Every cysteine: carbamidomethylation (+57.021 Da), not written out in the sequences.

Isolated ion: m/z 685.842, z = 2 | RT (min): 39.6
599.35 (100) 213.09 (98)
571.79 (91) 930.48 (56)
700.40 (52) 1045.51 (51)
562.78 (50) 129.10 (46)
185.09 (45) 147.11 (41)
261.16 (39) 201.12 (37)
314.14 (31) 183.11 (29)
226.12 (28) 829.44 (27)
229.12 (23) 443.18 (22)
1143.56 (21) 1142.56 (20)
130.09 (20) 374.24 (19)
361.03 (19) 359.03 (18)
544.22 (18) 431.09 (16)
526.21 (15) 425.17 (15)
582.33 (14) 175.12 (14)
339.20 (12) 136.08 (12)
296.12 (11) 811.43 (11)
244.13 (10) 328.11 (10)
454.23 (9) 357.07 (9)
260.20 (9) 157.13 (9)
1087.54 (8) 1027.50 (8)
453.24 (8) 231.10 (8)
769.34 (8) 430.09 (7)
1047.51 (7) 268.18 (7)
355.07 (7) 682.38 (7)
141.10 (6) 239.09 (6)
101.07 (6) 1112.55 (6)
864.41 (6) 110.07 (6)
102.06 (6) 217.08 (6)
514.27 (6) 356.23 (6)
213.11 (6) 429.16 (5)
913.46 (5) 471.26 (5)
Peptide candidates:
1. LDPDTETPQLNK (prob. 99%)
Mods: none
Chemical formula: C58H95N15O23
Calculated mass: 1369.6725 Da
Bonds covered: 9 of 11
Order not shown by the fragments: L1-D2, P8-Q9
Marked peaks:
- 147.11: y1
- 261.16: y2
- 374.24: y3
- 599.35: y5
- 700.40: y6
- 829.44: y7
- 930.48: y8
- 1045.51: y9
- 1142.56: y10
- 571.79: y10^2
- 229.12: b2
- 129.10: y1-H2O
- 130.09: y1-NH3
- 244.13: y2-NH3
- 582.33: y5-NH3
- 682.38: y6-H2O
- 811.43: y7-H2O
- 913.46: y8-NH3
- 1027.50: y9-H2O
- 562.78: y10-H2O^2
- 201.12: a2
- 185.09: int DP-CO
- 213.09: int DP
- 217.08: int DT
- 226.12: int PQ
- 231.10: int TE
- 296.12: int PDT-H2O
- 314.14: int PDT
- 328.11: int DPD
- 339.20: int PQL
- 429.16: int DPDT
- 443.18: int PDTE
- 453.24: int PQLN
- 544.22: int PDTET
- 101.07: imm. Q
- 102.06: imm. E
- 1143.56: y10 iso1

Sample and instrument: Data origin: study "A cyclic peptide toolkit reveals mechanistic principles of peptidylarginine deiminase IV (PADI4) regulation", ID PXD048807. In terms of species, the sample is from Mus musculus. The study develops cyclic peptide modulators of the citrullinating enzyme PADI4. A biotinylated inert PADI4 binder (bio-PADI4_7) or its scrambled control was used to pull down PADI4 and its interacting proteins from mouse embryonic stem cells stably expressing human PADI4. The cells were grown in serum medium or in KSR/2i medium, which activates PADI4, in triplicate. Sample details: strain: E14 mouse embryonic stem cells; material: cell lysate; genotype: stable expression of human PADI4; extract: cyclic peptide pull-down. Digested with trypsin. Acquisition details: instrument Q Exactive, fragmentation HCD.